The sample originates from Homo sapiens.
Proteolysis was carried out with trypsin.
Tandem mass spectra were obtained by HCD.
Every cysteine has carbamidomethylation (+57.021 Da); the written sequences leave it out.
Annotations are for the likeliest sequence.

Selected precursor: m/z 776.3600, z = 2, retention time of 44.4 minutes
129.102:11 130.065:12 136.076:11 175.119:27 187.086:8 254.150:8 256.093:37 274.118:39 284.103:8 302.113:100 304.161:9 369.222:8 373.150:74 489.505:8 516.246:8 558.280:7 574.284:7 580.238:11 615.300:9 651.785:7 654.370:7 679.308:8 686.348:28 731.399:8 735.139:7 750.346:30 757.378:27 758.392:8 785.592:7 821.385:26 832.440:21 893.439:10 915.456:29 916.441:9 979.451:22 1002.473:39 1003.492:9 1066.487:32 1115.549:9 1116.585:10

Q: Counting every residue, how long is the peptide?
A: A total of 14 residues.

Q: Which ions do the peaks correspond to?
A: 175.119 -> y1, 304.161 -> y2, 580.238 -> y4, 679.308 -> y5, 750.346 -> y6, 821.385 -> y7, 979.451 -> y9, 1066.487 -> y10, 302.113 -> b2, 373.150 -> b3, 686.348 -> y6-CH4SO, 757.378 -> y7-CH4SO, 915.456 -> y9-CH4SO, 284.103 -> b2-H2O, 274.118 -> a2

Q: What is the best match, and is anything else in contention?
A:
1. DWALSSAAAVM[Oxidation]EER | 0.99

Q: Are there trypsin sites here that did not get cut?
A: None present.

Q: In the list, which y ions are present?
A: y1, y2, y4, y5, y6, y7, y9 and y10.

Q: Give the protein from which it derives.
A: Centrosomal protein of 170 kDa (CEP170, Q5SW79), residues 547 to 560.

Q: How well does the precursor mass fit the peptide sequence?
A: The expected m/z is 776.3590, making the error +1.2 ppm.